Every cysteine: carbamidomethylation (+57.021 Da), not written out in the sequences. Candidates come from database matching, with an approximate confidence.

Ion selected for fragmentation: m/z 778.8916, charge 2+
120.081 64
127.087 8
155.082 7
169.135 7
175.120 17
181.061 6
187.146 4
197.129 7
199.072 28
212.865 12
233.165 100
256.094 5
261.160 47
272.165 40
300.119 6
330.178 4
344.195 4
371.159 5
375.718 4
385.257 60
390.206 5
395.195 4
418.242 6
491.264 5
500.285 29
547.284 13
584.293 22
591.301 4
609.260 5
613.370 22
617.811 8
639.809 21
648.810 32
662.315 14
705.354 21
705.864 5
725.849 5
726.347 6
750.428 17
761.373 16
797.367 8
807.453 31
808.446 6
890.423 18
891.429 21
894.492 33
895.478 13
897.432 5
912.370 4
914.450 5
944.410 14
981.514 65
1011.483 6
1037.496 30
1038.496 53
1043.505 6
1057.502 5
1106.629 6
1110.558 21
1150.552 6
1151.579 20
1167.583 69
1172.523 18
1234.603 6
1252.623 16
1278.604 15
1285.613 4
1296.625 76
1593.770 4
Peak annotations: {"immonium F": 120.08, "y1": 175.12, "a2": 233.17, "b2": 261.16, "y3": 385.26, "b3": 390.21, "y9++": 491.26, "y4": 500.29, "y11++": 584.29, "y5": 613.37, "y12-H2O++": 639.81, "y12++": 648.81, "y13++": 705.35, "y6": 750.43, "y7": 807.45, "y8": 894.49, "b9": 944.41, "y9": 981.51, "b10": 1057.50, "y10": 1110.56, "y11-NH3": 1150.55, "y11": 1167.58, "b11": 1172.52, "y12-H2O": 1278.60, "b12": 1285.61, "y12": 1296.63}
Rank 1: FLEGESSGHIDLPR
Probability correct: 0.99
Modified residues: none; Theoretical neutral mass: 1555.7631 Da; Precursor mass error: +3.6 ppm; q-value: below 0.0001

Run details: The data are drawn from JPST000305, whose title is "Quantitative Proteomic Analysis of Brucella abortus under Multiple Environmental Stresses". Sample source (organism): Brucella abortus. Proteins were cut into peptides with trypsin. Analysis was carried out on Q Exactive.